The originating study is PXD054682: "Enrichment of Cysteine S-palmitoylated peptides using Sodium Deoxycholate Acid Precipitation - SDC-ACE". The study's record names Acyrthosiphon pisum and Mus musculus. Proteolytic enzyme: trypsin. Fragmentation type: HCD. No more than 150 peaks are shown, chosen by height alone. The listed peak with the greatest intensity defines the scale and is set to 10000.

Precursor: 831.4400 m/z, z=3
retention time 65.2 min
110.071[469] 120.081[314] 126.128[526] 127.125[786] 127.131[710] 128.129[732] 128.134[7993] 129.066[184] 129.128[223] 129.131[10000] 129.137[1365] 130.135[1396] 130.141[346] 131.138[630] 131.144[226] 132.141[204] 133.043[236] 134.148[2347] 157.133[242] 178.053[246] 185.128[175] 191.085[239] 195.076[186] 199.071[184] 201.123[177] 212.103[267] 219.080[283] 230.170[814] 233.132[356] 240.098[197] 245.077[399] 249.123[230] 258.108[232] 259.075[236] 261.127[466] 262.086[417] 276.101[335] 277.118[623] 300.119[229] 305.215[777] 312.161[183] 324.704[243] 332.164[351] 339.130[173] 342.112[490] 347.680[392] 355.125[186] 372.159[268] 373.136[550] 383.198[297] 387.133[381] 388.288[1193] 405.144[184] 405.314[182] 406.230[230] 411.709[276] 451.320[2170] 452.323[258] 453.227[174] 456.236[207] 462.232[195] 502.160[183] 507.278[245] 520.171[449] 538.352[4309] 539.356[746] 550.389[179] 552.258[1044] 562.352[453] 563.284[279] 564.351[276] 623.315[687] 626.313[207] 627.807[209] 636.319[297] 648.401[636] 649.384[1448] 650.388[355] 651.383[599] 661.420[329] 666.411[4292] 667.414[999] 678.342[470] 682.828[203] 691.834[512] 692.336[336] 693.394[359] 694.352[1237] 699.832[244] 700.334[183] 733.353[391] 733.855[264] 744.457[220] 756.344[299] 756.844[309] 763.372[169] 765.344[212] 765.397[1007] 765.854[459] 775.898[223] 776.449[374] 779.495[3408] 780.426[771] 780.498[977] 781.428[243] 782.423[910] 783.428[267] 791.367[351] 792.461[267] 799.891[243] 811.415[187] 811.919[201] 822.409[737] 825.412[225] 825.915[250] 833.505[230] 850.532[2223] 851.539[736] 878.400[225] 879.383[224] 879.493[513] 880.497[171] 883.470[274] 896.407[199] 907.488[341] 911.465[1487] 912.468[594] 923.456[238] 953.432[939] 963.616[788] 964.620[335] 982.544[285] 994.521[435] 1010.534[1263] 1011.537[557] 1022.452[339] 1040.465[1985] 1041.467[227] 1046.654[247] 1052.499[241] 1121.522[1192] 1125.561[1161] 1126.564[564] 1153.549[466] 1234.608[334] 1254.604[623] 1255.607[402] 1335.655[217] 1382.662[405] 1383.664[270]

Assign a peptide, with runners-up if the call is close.
MSMK[+304.2071]EVDEQM[+15.9949]LAIQSK[+304.2071]
How sure: 99%
Other possibilities: none close

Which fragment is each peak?
m/z 451.320: y1
m/z 538.352: y2
m/z 666.411: y3
m/z 779.495: y4
m/z 850.532: y5
m/z 963.616: y6
m/z 219.080: b2
m/z 782.423: b4
m/z 911.465: b5
m/z 456.236: b5++
m/z 1010.534: b6
m/z 1125.561: b7
m/z 563.284: b7++
m/z 1254.604: b8
m/z 627.807: b8++
m/z 1382.662: b9
m/z 691.834: b9++
m/z 648.401: y3-H2O
m/z 649.384: y3-NH3
m/z 324.704: y3-H2O++
m/z 833.505: y5-NH3
m/z 1046.654: y7-CH4SO
m/z 765.397: b4-NH3
m/z 383.198: b4-NH3++
m/z 682.828: b9-H2O++
m/z 756.344: b10-H2O++
m/z 756.844: b10-NH3++
m/z 191.085: a2
m/z 883.470: a5
m/z 982.544: a6
m/z 157.133: int(LA-CO)
m/z 185.128: int(LA)
m/z 233.132: int(M[+15.9949]L-CO)
m/z 240.098: int(EQ-H2O)
m/z 245.077: int(DE)
m/z 258.108: int(EQ)
m/z 261.127: int(M[+15.9949]L)
m/z 276.101: int(QM[+15.9949])
m/z 332.164: int(M[+15.9949]LA)
m/z 355.125: int(DEQ-H2O)
m/z 373.136: int(DEQ)
m/z 387.133: int(EQM[+15.9949]-H2O)
m/z 405.144: int(EQM[+15.9949])
m/z 520.171: int(DEQM[+15.9949])
m/z 562.352: int(K[+304.2071]E)
m/z 564.351: int(MK[+304.2071])
m/z 651.383: int(SMK[+304.2071])
m/z 661.420: int(K[+304.2071]EV)
m/z 693.394: int(MK[+304.2071]E)
m/z 776.449: int(K[+304.2071]EVD)
m/z 780.426: int(SMK[+304.2071]E)
m/z 792.461: int(MK[+304.2071]EV)
m/z 305.215: tag ion
m/z 126.128: reporter
m/z 127.125: reporter
m/z 127.131: reporter
m/z 128.129: reporter
m/z 128.134: reporter
m/z 129.128: reporter
m/z 129.131: reporter
m/z 129.137: reporter
m/z 130.135: reporter
m/z 130.141: reporter
m/z 131.138: reporter
m/z 131.144: reporter
m/z 132.141: reporter
m/z 134.148: reporter
m/z 452.323: y1 iso1
m/z 539.356: y2 iso1
m/z 650.388: y3-NH3 iso1
m/z 667.414: y3 iso1
m/z 692.336: b9++ iso1
m/z 780.498: y4 iso1
m/z 781.428: int(SMK[+304.2071]E) iso1
m/z 783.428: b4 iso1
m/z 851.539: y5 iso1
m/z 912.468: b5 iso1
m/z 964.620: y6 iso1
m/z 1011.537: b6 iso1
m/z 1126.564: b7 iso1
m/z 1255.607: b8 iso1
m/z 1383.664: b9 iso1